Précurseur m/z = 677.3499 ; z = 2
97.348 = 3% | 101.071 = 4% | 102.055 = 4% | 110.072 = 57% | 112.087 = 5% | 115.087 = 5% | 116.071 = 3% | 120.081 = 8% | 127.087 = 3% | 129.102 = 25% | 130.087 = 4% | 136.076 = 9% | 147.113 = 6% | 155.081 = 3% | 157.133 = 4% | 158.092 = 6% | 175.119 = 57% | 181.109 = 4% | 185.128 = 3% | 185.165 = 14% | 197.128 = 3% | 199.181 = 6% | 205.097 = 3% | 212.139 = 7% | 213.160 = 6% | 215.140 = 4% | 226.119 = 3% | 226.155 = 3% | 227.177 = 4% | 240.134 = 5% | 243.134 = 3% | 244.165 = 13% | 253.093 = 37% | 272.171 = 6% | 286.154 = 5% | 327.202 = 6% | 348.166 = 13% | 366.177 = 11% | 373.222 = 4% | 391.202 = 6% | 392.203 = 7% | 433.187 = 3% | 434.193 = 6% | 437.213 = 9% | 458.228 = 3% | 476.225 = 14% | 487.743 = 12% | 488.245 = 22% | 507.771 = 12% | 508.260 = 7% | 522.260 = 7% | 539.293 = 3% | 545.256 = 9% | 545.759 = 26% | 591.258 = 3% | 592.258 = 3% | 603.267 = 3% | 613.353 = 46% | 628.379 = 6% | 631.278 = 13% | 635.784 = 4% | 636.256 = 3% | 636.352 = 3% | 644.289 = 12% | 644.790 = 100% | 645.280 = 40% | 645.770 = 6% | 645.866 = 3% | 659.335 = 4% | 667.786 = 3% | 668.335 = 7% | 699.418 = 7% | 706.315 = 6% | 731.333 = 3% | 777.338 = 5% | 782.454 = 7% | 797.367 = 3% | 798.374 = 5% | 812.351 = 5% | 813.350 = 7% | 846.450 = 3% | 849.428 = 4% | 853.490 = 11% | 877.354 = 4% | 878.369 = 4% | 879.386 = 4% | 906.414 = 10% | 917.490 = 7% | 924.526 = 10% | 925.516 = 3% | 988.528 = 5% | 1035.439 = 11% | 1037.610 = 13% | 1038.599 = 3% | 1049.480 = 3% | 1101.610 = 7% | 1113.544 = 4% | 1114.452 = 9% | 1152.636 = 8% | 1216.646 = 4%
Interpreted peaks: 175.119 [y1], 272.171 [y2], 373.222 [y3], 628.379 [y6], 699.418 [y7], 846.450 [y8], 917.490 [y9], 988.528 [y10], 1101.610 [y11], 1216.646 [y12], 253.093 [b2], 366.177 [b3], 437.213 [b4], 508.260 [b5], 797.367 [b8], 158.092 [y1-17], 782.454 [y8-64], 853.490 [y9-64], 924.526 [y10-64], 1037.610 [y11-64], 1152.636 [y12-64], 348.166 [b3-18], 668.335 [parent-18(2+)], 327.202 [int. AAAI], 110.072 [imm. H], 112.087 [imm. R-17]
Likeliest peptide: HDLAAM(ox)AAAITPR (confidence 99%)
Mods: oxidation on M6; Monoisotopic mass: 1352.6871 Da; Precursor error: -1.3 ppm; Intensity explained: 33%; Cleavages seen: 11 of 12; Residues the ladder does not order: A9-I10

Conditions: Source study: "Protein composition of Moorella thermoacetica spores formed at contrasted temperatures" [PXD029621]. Source organism: Moorella thermoacetica ATCC 39073. Sample details: strain: ATCC 39073; material: spores; treatment: sporulation at 55 °C; medium: meat liver agar; extract: total spore protein extract. Digested with trypsin. Instrument: Exactive Plus; fragmentation: HCD.